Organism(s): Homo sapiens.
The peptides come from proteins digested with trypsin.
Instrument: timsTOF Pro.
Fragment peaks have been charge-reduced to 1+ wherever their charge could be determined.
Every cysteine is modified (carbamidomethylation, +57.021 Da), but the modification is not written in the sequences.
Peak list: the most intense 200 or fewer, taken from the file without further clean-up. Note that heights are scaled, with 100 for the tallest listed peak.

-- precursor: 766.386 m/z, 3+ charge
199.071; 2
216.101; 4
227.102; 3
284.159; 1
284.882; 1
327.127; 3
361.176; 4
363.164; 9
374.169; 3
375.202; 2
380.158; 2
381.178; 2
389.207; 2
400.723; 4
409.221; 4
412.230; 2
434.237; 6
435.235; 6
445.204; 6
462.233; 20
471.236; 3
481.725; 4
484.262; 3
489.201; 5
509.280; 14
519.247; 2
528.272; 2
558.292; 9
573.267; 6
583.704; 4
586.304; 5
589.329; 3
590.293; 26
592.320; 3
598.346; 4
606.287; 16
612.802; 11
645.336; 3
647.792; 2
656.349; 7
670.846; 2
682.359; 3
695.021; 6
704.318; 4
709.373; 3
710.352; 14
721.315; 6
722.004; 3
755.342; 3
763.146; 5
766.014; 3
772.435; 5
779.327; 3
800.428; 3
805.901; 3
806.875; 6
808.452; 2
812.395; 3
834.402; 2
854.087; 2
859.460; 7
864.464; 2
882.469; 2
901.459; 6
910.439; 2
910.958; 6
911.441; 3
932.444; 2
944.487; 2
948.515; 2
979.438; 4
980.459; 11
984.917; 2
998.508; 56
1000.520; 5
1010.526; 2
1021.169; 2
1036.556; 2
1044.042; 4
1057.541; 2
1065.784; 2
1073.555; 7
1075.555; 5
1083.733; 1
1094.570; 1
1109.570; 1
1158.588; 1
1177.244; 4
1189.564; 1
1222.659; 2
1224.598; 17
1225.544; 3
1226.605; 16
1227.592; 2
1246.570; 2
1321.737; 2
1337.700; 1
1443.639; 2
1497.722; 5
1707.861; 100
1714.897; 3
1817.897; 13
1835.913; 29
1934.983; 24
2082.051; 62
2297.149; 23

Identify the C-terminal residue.
Lysine, i.e. K.

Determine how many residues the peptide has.
Length: 21 residues.

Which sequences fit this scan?
SQFVQPICLPEPGSTFPAGHK
Confidence: 99%

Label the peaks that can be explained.
1707.861 y16
2082.051 y19
998.508 y10
1835.913 y17
590.293 b5
1934.983 y18
2297.149 p
462.233 b4
1224.598 y12
509.280 y5
710.352 internal PICLPE
1817.897 y17-H2O
612.802 y12^2
363.164 b3
1073.555 b9
656.349 y6
901.459 y9
434.237 a4
573.267 b5-NH3
445.204 b4-NH3
1497.722 y14
772.435 a7
216.101 b2
484.262 internal PICL
800.428 b7
805.901 y15^2
227.102 internal PE
412.230 y4
199.071 b2-NH3
375.202 internal QFV
381.178 internal PEPG
1337.700 y13